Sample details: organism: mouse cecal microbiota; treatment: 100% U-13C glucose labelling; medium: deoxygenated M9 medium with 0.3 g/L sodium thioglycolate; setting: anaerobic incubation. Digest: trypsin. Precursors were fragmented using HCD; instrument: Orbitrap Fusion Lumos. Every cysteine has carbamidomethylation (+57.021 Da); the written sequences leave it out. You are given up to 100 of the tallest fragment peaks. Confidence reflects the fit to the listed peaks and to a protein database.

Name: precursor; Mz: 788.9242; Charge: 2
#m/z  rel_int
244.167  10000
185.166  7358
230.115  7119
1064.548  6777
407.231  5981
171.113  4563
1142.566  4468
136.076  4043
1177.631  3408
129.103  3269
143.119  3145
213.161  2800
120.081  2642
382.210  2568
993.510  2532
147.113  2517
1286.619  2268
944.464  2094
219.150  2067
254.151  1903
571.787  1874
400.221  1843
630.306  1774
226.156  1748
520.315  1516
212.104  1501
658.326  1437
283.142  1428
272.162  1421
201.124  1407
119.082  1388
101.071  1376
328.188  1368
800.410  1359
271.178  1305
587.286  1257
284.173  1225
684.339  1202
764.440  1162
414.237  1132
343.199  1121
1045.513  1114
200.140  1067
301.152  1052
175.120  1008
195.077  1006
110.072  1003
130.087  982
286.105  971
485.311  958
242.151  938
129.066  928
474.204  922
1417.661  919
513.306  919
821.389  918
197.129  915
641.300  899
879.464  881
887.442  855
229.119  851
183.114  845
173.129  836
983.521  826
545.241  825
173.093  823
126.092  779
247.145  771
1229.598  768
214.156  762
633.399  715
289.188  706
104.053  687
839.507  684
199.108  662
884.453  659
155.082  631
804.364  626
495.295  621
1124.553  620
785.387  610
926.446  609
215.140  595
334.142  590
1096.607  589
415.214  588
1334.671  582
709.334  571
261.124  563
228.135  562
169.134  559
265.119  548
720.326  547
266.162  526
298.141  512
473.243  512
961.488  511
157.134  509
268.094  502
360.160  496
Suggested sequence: VATQIANDMLLYPK (confidence 99%)
Modified residues: none
Molecular formula: C71H117N17O21S
Monoisotopic mass: 1575.8331 Da
Matched intensity: 47%
Neutral mass: 1575.834 Da
Residues whose order the peaks leave open: V1-A2
Ion assignments:
244.167  y(2)
1064.548  y(9)
407.231  y(3)
171.113  b(2)
136.076  imm. Y
1177.631  y(10)
129.103  y(1)-H2O
143.119  a(2)
382.210  b(4)-H2O
993.510  y(8)
147.113  y(1)
254.151  b(3)-H2O
400.221  b(4)
226.156  y(2)-H2O
520.315  y(4)
283.142  int(ATQ-H2O)
272.162  b(3)
101.071  imm. Q
764.440  y(6)
414.237  int(ATQI)
343.199  int(TQI)
301.152  int(ATQ)
130.087  y(1)-NH3
485.311  a(5)
474.204  int(NDML)
513.306  b(5)
879.464  y(7)
633.399  y(5)
104.053  imm. M
495.295  b(5)-H2O
926.446  b(9)-H2O
473.243  int(DMLL)
360.160  int(DML)